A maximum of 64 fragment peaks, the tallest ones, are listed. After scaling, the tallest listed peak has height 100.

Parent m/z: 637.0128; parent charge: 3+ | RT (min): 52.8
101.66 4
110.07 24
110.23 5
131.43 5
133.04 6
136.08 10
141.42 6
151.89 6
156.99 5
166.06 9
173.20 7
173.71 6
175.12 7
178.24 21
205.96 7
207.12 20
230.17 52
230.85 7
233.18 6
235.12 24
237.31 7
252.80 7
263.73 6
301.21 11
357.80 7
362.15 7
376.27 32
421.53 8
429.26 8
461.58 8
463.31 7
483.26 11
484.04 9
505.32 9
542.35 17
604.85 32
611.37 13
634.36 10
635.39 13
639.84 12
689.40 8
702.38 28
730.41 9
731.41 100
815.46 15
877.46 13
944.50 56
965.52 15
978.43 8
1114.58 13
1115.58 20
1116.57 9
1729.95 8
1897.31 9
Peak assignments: [(376.27, "y1+ +K(+229.16)"), (505.32, "y2+ +E"), (634.36, "y3+ +E"), (731.41, "y4+ +P"), (965.52, "y6+ +PH"), (483.26, "y6++"), (301.21, "b1+ +(+229.16)-A"), (429.26, "b3+ +AG"), (542.35, "b4+ +I"), (702.38, "b5+ +C(+57.02)"), (815.46, "b6+ +L"), (944.50, "b7+ +E"), (207.12, "PH-CO internal"), (235.12, "PH internal"), (110.07, "immonium H"), (133.04, "immonium C(cam)"), (230.17, "cleaved tag")]
What it could be:
1) (+229.16)-AAGIC(+57.02)LEPHPEEK(+229.16): 99%
Modifications: a TMT 6/10/11-plex tag on the N-terminus, carbamidomethylation on C5 and a TMT 6/10/11-plex tag on K13
Calculated monoisotopic mass: 1908.0181 Da
Intensity explained: 56%
Source protein: Calcium uptake protein 1, mitochondrial (MICU1, A0ABI7YG25)
Protein positions: 89-101
Observed mass: 1908.017 Da
Residues whose order the peaks leave open: A2-G3, P8-H9

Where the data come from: The sample was prepared from Felis catus. Recorded for this sample: material: kidney cortex. The protease used was trypsin. Acquired on Orbitrap Fusion Lumos.